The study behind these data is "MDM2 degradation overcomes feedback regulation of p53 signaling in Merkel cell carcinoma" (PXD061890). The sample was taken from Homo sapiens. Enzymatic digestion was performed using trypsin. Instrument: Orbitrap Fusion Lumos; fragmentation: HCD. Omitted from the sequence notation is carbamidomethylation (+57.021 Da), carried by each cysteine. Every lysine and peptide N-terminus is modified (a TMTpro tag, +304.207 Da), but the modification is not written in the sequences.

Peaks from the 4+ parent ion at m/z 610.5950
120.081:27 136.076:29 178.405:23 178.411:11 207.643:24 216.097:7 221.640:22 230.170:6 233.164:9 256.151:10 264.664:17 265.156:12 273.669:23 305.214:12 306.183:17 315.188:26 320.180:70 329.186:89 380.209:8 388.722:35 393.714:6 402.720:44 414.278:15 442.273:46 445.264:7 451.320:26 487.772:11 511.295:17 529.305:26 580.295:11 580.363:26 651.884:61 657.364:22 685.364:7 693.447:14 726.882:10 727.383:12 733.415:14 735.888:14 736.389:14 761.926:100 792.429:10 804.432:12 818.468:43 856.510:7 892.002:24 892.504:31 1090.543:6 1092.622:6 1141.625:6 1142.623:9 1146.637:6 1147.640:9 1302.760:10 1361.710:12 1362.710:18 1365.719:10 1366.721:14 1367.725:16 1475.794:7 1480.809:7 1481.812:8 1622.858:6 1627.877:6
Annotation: -
Proposed peptide: no reliable match